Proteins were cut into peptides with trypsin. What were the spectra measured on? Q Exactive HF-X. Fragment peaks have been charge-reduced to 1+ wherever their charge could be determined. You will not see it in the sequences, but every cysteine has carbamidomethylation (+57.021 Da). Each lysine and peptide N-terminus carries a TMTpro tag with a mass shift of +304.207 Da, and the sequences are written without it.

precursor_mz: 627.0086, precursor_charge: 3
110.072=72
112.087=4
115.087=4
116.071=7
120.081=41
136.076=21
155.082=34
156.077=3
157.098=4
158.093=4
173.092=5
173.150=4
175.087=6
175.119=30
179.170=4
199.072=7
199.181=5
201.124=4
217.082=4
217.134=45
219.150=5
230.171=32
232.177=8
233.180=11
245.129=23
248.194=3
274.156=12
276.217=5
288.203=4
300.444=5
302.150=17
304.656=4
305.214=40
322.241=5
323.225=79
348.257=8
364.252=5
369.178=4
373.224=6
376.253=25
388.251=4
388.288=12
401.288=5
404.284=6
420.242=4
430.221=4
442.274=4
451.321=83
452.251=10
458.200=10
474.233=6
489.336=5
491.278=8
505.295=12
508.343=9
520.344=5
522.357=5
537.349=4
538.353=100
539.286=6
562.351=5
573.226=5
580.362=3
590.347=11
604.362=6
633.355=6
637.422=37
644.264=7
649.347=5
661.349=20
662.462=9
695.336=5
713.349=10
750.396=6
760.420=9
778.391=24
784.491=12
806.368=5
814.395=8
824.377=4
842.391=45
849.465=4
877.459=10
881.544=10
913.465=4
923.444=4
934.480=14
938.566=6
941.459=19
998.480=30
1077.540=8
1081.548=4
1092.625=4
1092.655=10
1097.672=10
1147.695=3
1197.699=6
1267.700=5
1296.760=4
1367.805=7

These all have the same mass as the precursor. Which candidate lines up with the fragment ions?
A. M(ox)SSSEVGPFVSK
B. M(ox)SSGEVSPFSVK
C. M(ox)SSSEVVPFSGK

A, sequence M(ox)SSSEVGPFVSK. Matched fragment ions of the b and y series: 12 for A, 7 for B and 8 for C.

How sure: very strong
Labelled peaks: 120.081 immonium F, 302.150 GPF internal, 305.214 cleaved tag, 451.321 y_1, 452.251 b_1, 520.344 y_2-H2O, 538.353 y_2, 539.286 b_2, 637.422 y_3, 649.347 b_4-CH4SO, 695.336 b_4-H2O, 713.349 b_4, 778.391 b_5-CH4SO, 784.491 y_4, 814.395 a_5, 824.377 b_5-H2O, 842.391 b_5, 877.459 b_6-CH4SO, 881.544 y_5, 913.465 a_6, 923.444 b_6-H2O, 934.480 b_7-CH4SO, 938.566 y_6, 941.459 b_6, 998.480 b_7